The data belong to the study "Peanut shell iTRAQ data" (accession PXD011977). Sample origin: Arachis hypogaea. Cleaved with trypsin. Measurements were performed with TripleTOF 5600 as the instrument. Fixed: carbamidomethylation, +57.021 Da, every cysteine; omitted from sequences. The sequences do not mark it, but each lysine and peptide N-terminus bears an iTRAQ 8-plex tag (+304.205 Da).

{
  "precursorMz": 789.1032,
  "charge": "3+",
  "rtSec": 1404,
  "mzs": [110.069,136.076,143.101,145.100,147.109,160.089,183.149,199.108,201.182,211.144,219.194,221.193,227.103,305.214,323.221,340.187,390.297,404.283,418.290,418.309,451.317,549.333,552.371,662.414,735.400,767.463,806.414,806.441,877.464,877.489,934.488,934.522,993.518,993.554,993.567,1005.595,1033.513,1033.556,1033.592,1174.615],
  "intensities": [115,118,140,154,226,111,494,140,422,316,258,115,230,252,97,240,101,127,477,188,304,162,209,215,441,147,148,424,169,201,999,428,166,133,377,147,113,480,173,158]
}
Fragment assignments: 183.149 internal-PI-CO | 199.108 internal-EP-CO | 211.144 internal-PI | 227.103 internal-EP | 305.214 whole tag | 340.187 internal-PIE | 390.297 a1 | 418.290 b1 | 451.317 y1 | 549.333 b2 | 552.371 y2 | 662.414 y3-H2O | 735.400 b4 | 767.463 y4 | 806.441 b5 | 877.464 b6 | 934.488 b7 | 993.554 y6 | 1033.556 b8
Possible peptides: {"LMGEAAGVPIEPESQTK": "high, 99%"}
Calculated mass: 2364.2820 Da
Bonds covered: 11 of 16